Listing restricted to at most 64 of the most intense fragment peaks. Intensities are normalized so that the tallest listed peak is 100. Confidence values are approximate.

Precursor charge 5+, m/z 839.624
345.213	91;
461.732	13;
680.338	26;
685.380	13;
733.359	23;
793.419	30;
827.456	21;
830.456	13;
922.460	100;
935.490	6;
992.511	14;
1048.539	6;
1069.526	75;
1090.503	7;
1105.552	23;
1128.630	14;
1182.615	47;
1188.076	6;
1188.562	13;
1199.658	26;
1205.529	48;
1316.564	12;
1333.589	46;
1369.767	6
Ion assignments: 685.380 is y13^2+, 827.456 is y16^2+, 830.456 is y7, 935.490 is y18^2+, 992.511 is y19^2+, 1048.539 is y20-NH3^2+, 1128.630 is y10, 1182.615 is y11-NH3, 1188.076 is y22^2+, 1199.658 is y11, 1369.767 is y13
Match: TVAGEIGSSTMPHKVNPIDFENSEGNLGIANALFQHLASK 0.60

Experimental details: Taxonomy: Pseudomonas putida KT2440. Sample conditions: strain: PaW85 (KT2440 isogenic); material: whole cells; genotype: rluA deletion; medium: M9 glucose + casamino acids; time: mid-log phase. Enzyme: trypsin. The data come from LTQ Orbitrap XL.